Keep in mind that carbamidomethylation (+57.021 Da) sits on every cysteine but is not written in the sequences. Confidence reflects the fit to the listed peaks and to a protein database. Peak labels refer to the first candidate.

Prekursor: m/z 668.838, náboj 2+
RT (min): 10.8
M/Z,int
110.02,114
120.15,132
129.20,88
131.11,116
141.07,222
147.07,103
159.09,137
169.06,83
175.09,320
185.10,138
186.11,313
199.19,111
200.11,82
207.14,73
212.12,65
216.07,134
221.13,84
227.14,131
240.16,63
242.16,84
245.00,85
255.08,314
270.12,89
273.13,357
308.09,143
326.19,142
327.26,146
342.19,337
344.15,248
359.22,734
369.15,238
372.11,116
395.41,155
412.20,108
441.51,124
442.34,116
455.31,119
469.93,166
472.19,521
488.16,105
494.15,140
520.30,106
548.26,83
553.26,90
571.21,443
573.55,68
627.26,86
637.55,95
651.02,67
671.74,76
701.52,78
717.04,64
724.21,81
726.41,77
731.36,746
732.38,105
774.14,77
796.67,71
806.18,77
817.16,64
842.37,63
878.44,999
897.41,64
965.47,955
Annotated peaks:
175.09 y1
359.22 y3
472.19 y4
571.21 y5
731.36 y6
878.44 y7
965.47 y8
159.09 b2
273.13 b3
372.11 b4
342.19 y3-NH3
141.07 b2-H2O
255.08 b3-H2O
131.11 a2
344.15 a4
120.15 immonium F
732.38 y6 13C
Putative peptide: GTNVSFCVLPSR
Match confidence: 0.99
Elemental formula: C57H93N17O18S | Share of listed intensity explained: 58% | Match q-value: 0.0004 | Neutral mass: 1335.661 Da | Order not fixed by the main ion series: G1-T2, P10-S11

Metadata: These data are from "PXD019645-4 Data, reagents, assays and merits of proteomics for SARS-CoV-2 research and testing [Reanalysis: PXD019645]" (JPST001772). The protease used was trypsin. Instrument | Orbitrap Fusion Lumos. Fragment masses are of low resolution, good to about 0.5 m/z.